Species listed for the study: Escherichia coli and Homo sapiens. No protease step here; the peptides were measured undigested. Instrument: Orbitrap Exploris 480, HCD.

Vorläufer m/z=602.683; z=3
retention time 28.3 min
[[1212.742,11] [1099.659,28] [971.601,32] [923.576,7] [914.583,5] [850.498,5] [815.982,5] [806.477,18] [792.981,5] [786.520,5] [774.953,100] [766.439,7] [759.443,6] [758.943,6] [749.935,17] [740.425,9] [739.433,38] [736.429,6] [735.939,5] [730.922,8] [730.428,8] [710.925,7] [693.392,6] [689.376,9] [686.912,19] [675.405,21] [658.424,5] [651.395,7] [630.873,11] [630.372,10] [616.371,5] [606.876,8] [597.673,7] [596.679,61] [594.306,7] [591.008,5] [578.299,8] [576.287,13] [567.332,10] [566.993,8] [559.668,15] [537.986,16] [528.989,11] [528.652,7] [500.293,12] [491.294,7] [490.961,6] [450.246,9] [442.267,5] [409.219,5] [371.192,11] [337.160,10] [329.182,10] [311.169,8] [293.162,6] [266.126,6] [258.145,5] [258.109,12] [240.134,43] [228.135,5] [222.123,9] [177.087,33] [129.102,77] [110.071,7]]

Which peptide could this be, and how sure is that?
1. EKAGAHLQGGAKRVIISA (almost certain)

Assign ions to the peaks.
774.953 y(16)++, 596.679 precursor-H2O+++, 240.134 b(2)-H2O+, 739.433 y(15)++, 177.087 y(2)+, 971.601 y(10)+, 1099.659 y(11)+, 675.405 y(13)++, 806.477 b(16)-H2O++, 749.935 b(15)-H2O++, 559.668 y(17)+++, 576.287 b(6)-H2O+, 1212.742 y(12)+, 337.160 internal-AGAH, 329.182 b(3)+, 450.246 internal-AHLQ, 689.376 b(7)-H2O+, 311.169 b(3)-H2O+, 730.922 y(15)-NH3++, 606.876 y(12)++, 730.428 y(15)-H2O++, 110.071 Imm-H, 594.306 b(6)+, 710.925 y(14)++, 766.439 y(16)-NH3++, 759.443 b(15)++ isotope, 266.126 internal-GAH, 758.943 b(15)++, 693.392 b(14)-H2O++, 658.424 y(6)+, 409.219 b(8)-H2O++, 258.145 b(2)+, 914.583 y(9)+, 786.520 y(7)+